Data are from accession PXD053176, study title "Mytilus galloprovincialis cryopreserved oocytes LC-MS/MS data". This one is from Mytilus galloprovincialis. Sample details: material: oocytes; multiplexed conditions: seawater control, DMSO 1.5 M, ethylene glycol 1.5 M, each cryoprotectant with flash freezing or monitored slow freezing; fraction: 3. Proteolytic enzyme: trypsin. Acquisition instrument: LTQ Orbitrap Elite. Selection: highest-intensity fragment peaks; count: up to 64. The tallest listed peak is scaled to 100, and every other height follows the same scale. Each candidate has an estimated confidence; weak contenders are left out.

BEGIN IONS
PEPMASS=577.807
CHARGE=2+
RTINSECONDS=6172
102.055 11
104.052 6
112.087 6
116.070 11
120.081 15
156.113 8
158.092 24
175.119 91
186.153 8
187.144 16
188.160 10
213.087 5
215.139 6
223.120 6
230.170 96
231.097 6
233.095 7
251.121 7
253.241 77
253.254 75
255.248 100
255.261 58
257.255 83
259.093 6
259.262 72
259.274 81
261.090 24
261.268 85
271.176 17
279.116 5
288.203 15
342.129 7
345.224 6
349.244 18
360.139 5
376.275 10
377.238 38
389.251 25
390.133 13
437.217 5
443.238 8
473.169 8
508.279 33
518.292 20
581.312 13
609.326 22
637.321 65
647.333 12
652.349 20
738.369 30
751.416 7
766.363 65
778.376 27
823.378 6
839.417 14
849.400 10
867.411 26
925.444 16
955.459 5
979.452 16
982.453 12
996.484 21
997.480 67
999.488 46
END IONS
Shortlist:
1) [+229.1629]-FMEETLR (confidence 0.99)
Modifications: a TMT 6/10/11-plex tag on the N-terminus
Chemical formula: C48[13C]4H84N11[15N]O15S
Share of listed intensity explained: 41%
Bonds covered: 6 of 6
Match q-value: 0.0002
Fragment matches: 102.055 = E immonium, 104.052 = M immonium, 112.087 = R-NH3 immonium, 120.081 = F immonium, 158.092 = y1-NH3, 175.119 = y1, 230.170 = tag ion, 271.176 = y2-NH3, 288.203 = y2, 342.129 = int. EET-H2O, 349.244 = a1, 360.139 = int. EET, 377.238 = b1, 389.251 = y3, 390.133 = int. MEE, 508.279 = b2, 518.292 = y4, 609.326 = a3, 637.321 = b3, 647.333 = y5, 738.369 = a4, 766.363 = b4, 778.376 = y6, 839.417 = a5, 849.400 = b5-H2O, 867.411 = b5